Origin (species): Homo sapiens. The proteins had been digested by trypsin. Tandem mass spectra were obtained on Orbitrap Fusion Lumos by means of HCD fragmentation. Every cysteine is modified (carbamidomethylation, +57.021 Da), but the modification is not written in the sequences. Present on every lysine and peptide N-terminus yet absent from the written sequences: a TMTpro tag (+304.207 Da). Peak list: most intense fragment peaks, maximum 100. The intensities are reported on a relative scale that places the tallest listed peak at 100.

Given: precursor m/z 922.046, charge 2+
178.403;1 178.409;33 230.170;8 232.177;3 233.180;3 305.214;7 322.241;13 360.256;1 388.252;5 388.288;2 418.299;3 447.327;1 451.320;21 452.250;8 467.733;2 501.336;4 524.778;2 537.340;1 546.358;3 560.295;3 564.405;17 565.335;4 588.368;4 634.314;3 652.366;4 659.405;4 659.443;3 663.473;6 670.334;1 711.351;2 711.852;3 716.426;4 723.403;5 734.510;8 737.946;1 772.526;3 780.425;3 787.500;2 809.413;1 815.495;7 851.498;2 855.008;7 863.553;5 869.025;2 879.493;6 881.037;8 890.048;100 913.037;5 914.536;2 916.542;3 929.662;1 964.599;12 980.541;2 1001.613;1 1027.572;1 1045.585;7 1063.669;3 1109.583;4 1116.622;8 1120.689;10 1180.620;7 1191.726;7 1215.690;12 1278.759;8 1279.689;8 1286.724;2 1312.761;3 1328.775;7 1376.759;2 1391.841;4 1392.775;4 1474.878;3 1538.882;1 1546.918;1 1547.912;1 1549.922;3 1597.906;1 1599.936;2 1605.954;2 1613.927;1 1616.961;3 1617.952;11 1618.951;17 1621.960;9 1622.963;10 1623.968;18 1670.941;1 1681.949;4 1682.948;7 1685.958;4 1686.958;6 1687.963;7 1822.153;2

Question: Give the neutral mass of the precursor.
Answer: Result 1842.077 Da; calc: (m/z − 1.00728) × 2.

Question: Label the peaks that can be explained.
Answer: 451.320 is y1+ +K | 564.405 is y2+ +L | 663.473 is y3+ +V | 734.510 is y4+ +A | 863.553 is y5+ +E | 964.599 is y6+ +T | 1063.669 is y7+ +V | 1120.689 is y8+ +G | 1191.726 is y9+ +A | 1278.759 is y10+ +S | 1391.841 is y11+ +L | 452.250 is b1+ +M[Oxidation] | 565.335 is b2+ +L | 652.366 is b3+ +S | 723.403 is b4+ +A | 780.425 is b5+ +G | 879.493 is b6+ +V | 980.541 is b7+ +T | 1109.583 is b8+ +E | 1180.620 is b9+ +A | 1279.689 is b10+ +V | 1392.775 is b11+ +L | 501.336 is b2-CH4SO+ | 588.368 is b3-CH4SO+ | 659.405 is b4-CH4SO+ | 716.426 is b5-CH4SO+ | 815.495 is b6-CH4SO+ | 916.542 is b7-CH4SO+ | 1045.585 is b8-CH4SO+ | 1116.622 is b9-CH4SO+ | 1215.690 is b10-CH4SO+ | 1328.775 is b11-CH4SO+ | 537.340 is a2+ | 851.498 is a6+ | 890.048 is precursor-CH4SO++ | 913.037 is precursor-H2O++ | 305.214 is cleaved tag

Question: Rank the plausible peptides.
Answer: M[Oxidation]LSAGVTEAVLK
Assignment confidence: very strong, 99%
Runners-up: nothing close

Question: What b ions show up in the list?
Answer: b1, b2, b3, b4, b5, b6, b7, b8, b9, b10 and b11.